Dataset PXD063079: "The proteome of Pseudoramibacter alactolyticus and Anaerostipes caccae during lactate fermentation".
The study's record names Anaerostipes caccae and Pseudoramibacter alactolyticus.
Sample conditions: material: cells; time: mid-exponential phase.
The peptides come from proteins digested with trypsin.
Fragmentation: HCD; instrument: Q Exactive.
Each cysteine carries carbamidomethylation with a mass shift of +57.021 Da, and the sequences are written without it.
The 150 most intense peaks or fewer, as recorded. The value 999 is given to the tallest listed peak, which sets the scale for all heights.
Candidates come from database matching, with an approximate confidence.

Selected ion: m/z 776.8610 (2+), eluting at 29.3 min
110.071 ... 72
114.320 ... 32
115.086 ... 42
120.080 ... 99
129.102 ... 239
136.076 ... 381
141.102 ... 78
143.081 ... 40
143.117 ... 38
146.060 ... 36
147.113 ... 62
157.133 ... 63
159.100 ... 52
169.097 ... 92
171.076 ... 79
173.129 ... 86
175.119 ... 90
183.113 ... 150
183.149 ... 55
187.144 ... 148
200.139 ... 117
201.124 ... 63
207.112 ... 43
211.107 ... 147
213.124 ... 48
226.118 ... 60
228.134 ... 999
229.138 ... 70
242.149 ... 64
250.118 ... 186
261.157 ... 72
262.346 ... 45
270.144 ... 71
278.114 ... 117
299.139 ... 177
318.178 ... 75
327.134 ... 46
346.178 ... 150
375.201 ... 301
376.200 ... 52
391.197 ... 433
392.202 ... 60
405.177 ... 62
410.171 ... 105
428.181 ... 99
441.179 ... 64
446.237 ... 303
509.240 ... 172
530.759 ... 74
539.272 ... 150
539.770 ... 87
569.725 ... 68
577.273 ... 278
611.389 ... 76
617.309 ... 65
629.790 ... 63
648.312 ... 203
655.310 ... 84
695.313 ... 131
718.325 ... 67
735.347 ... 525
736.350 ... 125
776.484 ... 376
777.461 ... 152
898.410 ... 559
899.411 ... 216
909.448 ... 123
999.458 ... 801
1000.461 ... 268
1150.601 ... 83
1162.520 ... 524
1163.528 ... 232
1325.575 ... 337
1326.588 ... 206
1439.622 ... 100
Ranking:
#1 INYYTYSAMAGGNK (very high)
Modified residues: none
Elemental formula: C69H101N17O22S
Mass error: +3.0 ppm
Explained intensity: 71%
Bonds covered: 13 of 13
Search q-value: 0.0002
Protein: Ketose-bisphosphate aldolase (ANACAC_02672, B0MGG1)
Position in protein: 238-251
Species: Anaerostipes caccae
Annotated peaks: 147.11 y1, 261.16 y2, 318.18 y3, 375.20 y4, 446.24 y5, 577.27 y6, 648.31 y7, 735.35 y8, 898.41 y9, 999.46 y10, 1162.52 y11, 1325.58 y12, 1439.62 y13, 228.13 b2, 391.20 b3, 655.31 b5, 129.10 y1-H2O, 718.33 y8-NH3, 211.11 b2-NH3, 200.14 a2, 250.12 int. NY-CO, 278.11 int. NY, 299.14 int. YY-CO, 327.13 int. YY, 410.17 int. YYT-H2O, 428.18 int. YYT, 441.18 int. NYY, 136.08 imm. Y, 229.14 b2 isotope, 392.20 b3 isotope, 736.35 y8 isotope, 899.41 y9 isotope, 1000.46 y10 isotope, 1163.53 y11 isotope, 1326.59 y12 isotope